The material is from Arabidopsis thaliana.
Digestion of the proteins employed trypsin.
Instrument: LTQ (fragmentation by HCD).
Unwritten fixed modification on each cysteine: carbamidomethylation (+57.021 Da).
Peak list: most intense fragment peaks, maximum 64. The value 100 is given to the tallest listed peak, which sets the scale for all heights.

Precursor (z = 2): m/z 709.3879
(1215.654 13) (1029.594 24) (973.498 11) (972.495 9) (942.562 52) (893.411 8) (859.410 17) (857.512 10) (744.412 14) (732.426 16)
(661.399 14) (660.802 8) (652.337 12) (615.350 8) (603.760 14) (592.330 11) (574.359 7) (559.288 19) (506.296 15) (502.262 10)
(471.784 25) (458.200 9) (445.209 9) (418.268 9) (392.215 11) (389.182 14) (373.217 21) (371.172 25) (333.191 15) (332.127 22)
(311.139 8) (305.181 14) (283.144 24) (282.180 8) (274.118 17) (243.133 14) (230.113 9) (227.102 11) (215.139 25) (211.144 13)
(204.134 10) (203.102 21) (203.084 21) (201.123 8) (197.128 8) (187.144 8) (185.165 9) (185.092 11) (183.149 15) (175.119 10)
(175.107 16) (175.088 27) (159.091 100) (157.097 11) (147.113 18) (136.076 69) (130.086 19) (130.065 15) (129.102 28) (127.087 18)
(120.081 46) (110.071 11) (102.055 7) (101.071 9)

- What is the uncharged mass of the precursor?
  Mass (neutral) 1416.761 Da, computed as (m/z − 1.00728) × 2.

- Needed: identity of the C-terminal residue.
  Lysine [K].

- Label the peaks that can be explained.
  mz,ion
129.102,y1-H2O
130.086,y1-NH3
147.113,y1
159.091,imm. W
175.107,a2
185.092,b2-H2O
203.102,b2
204.134,y2
282.180,int. PLA
305.181,y3
371.172,b3-H2O
389.182,b3
418.268,y4
458.200,b4-H2O
471.784,y10++
506.296,y11-H2O++
574.359,y6
732.426,y8
942.562,y10
1029.594,y11

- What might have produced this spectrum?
  TTWSPLASGVLTGK [99%]